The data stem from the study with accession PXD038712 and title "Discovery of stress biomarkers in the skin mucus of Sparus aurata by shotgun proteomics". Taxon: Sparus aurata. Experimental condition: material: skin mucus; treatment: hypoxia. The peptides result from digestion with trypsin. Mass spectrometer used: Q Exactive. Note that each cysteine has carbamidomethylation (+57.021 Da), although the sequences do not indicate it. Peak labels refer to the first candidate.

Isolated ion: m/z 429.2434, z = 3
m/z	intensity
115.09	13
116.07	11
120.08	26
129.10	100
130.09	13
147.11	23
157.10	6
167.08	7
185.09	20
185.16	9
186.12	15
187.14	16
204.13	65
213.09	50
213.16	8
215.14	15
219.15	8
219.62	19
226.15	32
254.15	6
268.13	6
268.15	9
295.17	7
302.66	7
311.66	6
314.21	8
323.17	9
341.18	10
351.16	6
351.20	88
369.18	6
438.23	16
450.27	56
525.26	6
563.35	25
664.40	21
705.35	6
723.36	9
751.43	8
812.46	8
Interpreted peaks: 129.10 [y1-H2O]; 351.20 [y3]; 204.13 [y2]; 450.27 [y4]; 213.09 [int(PD)]; 226.15 [b2]; 120.08 [immonium F]; 563.35 [y5]; 147.11 [y1]; 664.40 [y6]; 185.09 [int(PS)]; 219.62 [b4++]; 438.23 [b4]; 187.14 [int(TL-CO)]; 215.14 [int(TL)]; 186.12 [y2-H2O]; 130.09 [y1-NH3]; 341.18 [int(KPD)]; 185.16 [int(LV-CO)]; 268.15 [b5++]; 723.36 [b7]; 314.21 [int(TLV)]; 751.43 [y7]; 213.16 [int(LV)]; 167.08 [int(PS-H2O)]; 302.66 [b6-H2O++]; 705.35 [b7-H2O]; 311.66 [b6++]; 157.10 [int(PS-CO)]
ID: PKPDPSTLVFGK
Probability: 0.99
Calculated monoisotopic mass: 1284.7078 Da
Error: +0.5 ppm
Intensity explained: 89%
Cleavages seen: 9 of 11
Observed mass: 1284.708 Da
Residues whose order the peaks leave open: P1-K2, P3-D4